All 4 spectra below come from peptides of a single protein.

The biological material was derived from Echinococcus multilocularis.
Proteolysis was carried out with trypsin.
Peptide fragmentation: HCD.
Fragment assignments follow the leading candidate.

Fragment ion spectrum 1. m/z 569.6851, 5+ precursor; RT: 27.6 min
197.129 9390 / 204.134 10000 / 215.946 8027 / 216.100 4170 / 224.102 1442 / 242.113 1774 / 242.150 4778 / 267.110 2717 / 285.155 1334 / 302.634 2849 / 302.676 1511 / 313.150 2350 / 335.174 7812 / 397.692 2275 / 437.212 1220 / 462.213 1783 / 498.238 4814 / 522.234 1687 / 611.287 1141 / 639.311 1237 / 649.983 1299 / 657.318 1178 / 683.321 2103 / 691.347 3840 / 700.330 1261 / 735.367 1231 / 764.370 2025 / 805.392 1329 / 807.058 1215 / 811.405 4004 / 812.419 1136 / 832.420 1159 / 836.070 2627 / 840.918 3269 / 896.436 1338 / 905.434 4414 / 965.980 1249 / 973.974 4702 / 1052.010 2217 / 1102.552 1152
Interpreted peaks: 197.129: int. VP, 204.134: y2, 216.100: int. SGA, 224.102: int. PSG-H2O, 242.113: int. PSG, 242.150: b3, 267.110: int. HE, 313.150: int. PSGA, 335.174: y3, 397.692: y7-NH3^2+, 437.212: int. VHEA, 498.238: y4, 683.321: y6, 691.347: y12^2+, 735.367: y20^3+, 764.370: y21^3+, 805.392: y14^2+, 807.058: y23^3+, 811.405: y7, 832.420: y15-NH3^2+, 836.070: y24^3+, 840.918: y15^2+, 896.436: y16-H2O^2+, 905.434: y16^2+, 973.974: y17^2+, 1052.010: y19^2+, 1102.552: y20^2+
Peptide call: AAVPSGASTGVHEAVELRDADKNAYMGK
Confidence in the match: almost certain

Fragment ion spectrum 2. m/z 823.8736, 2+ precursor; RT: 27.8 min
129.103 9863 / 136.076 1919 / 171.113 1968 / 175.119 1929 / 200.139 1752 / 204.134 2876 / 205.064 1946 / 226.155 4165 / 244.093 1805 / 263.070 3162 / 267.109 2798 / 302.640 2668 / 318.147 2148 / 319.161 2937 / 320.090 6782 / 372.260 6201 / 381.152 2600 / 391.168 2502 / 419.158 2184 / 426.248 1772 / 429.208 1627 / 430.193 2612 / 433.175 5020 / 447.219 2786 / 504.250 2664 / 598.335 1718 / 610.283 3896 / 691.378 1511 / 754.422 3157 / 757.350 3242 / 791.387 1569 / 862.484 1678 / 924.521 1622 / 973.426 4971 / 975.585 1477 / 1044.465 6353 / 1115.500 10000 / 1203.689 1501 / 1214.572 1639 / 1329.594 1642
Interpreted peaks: 129.103: y1-H2O, 136.076: imm(Y), 171.113: b2, 204.134: y2, 205.064: int. GM(ox), 244.093: int. QD, 263.070: int. M(ox)D, 318.147: b3, 319.161: y3, 320.090: int. GM(ox)D, 419.158: int. GM(ox)DV, 429.208: y4-H2O, 430.193: y4-NH3, 433.175: b4, 447.219: y4, 610.283: y5, 757.350: y6, 973.426: y8, 1044.465: y9, 1115.500: y10, 1214.572: y11, 1329.594: y12
Peptide call: IGM(ox)DVAASEFYQDGK
Confidence in the match: almost certain
Apparently also in the isolation window: EHNIGPNKKPVVSFVAGVTAPPGR (3+), giving 175.119: y1, 267.109: b2, 381.152: b3, 426.248: y4, 598.335: y6, 754.422: y8, 924.521: y10

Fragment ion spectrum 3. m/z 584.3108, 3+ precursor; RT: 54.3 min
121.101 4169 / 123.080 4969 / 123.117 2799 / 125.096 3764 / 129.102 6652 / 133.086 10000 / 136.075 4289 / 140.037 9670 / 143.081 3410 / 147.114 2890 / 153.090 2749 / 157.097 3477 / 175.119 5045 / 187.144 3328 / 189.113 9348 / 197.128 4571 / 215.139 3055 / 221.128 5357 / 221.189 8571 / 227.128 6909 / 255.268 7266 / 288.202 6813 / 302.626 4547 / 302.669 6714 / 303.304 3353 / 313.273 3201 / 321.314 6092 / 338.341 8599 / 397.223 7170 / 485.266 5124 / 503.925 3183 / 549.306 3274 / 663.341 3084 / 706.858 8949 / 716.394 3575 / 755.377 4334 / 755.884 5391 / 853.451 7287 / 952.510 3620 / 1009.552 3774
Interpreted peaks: 143.081: b2, 175.119: y1, 288.202: y2, 503.925: y15^3+, 663.341: y13^2+, 706.858: y14^2+, 716.394: y6, 755.377: y15^2+, 755.884: y15^2+ M+1, 853.451: y7, 952.510: y8, 1009.552: y9
Peptide call: AAVPSGASTGVHEAVELR
Confidence in the match: almost certain

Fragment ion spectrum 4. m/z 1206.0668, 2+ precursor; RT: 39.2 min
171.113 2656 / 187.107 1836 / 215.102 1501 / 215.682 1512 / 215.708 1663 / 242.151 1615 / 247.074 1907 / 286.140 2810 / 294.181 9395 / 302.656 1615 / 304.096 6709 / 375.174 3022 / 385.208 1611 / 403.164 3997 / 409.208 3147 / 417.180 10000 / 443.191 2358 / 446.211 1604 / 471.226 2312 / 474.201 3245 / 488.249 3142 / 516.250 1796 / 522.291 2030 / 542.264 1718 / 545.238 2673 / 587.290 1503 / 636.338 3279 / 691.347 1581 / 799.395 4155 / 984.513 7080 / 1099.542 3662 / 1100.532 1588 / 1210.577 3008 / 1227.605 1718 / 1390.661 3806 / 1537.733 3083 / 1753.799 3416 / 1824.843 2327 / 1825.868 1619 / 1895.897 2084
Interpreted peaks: 171.113: b2, 187.107: int. DV-CO, 215.102: int. DV, 242.151: int. VAA, 247.074: int. MD, 286.140: int. DVA, 294.181: y2, 304.096: int. GMD, 403.164: int. GMDV, 409.208: y3, 417.180: b4, 516.250: b5, 522.291: y4, 587.290: b6, 636.338: y5, 799.395: y6, 984.513: y8, 1099.542: y9, 1210.577: y10-NH3, 1227.605: y10, 1390.661: y11, 1537.733: y12, 1753.799: y14, 1824.843: y15, 1895.897: y16
Peptide call: IGMDVAASEFYQDGKYNLDFK
Confidence in the match: almost certain

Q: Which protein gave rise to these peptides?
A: Enolase (EmuJ_000514200, A0A068Y6F2).

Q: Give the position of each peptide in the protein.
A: AAVPSGASTGVHEAVELR (33-50), AAVPSGASTGVHEAVELRDADKNAYMGK (33-60), IGMDVAASEFYQDGK (242-256), IGMDVAASEFYQDGKYNLDFK (242-262).

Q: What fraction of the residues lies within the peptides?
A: Coverage = 49/433 residues = 11%.